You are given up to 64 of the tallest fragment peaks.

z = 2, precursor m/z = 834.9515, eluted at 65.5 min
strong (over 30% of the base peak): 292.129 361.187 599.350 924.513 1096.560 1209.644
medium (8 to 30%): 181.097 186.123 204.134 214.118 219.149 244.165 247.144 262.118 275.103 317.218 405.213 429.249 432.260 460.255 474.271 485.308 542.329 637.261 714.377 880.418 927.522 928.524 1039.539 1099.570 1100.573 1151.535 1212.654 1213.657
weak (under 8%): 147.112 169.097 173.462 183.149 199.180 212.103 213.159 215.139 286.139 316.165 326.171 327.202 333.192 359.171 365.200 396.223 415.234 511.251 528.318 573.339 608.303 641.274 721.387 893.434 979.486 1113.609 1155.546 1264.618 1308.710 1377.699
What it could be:
#1 VFNVLGDPIDGGPALGK, almost certain
Chemical formula: C76H121N19O23
Precursor error: +0.1 ppm
Share of listed intensity explained: 63%
Bond coverage: 13 of 16
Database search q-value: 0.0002
Order not shown by the fragments: V1-F2, P8-I9, P13-A14
Ions assigned: y1 (147.112), internal PA (169.097), y2-H2O (186.123), y2 (204.134), internal GGP (212.103), internal VL (213.159), internal NV (214.118), a2 (219.149), b2 (247.144), internal FN (262.118), internal LGD (286.139), y3 (317.218), internal DPI (326.171), internal NVL (327.202), a3 (333.192), b3 (361.187), a4 (432.260), b4 (460.255), internal FNVL (474.271), y5 (485.308), y6 (542.329), b5 (573.339), y7 (599.350), y8 (714.377), y10 (924.513), y11 (1039.539), y12 (1096.560), y13 (1209.644), b13-NH3 (1264.618), y14 (1308.710)

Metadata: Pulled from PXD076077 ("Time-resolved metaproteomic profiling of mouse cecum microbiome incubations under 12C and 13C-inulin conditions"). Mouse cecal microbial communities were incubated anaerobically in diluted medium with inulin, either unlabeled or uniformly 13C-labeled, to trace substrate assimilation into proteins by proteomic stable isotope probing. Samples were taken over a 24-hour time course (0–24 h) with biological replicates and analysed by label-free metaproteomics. Protease for the digest: trypsin. For these measurements the instrument was Orbitrap Fusion and fragmentation was done by HCD.